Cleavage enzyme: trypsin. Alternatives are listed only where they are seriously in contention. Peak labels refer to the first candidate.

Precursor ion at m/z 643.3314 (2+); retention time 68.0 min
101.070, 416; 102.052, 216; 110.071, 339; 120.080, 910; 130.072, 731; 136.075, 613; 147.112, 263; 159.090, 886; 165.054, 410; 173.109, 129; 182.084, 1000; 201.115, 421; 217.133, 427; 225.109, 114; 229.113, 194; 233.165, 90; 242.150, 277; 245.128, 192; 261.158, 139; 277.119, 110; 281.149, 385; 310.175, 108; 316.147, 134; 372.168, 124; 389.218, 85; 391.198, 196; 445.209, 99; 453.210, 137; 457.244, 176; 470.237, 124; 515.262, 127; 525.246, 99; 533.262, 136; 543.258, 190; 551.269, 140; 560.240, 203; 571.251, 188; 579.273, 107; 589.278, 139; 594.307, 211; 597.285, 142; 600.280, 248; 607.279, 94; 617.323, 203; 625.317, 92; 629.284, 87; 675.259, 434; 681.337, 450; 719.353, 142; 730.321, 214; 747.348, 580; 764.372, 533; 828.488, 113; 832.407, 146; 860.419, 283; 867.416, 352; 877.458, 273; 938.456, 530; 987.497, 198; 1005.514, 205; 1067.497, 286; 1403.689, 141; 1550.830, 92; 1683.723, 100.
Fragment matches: 182.08 is y1 +Y, 281.15 is y2 +V, 470.24 is b5, 764.37 is b7 +FF, 877.46 is b8 +I, 1005.51 is b9 +Q, 391.20 is y3-H2O, 453.21 is b5-NH3, 600.28 is b6-NH3, 747.35 is b7-NH3, 987.50 is b9-H2O, 389.22 is int FIQ, 101.07 is imm Q, 120.08 is imm F, 136.08 is imm Y
Match: LGNGQFFIQVY, 99%
Formula: C62H88N14O16
Monoisotopic mass: 1284.6503 Da
Precursor error: -1.6 ppm
Matched intensity: 35%
Bond coverage: 5 of 10
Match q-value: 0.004
Order not fixed by the main ion series: L1-Q5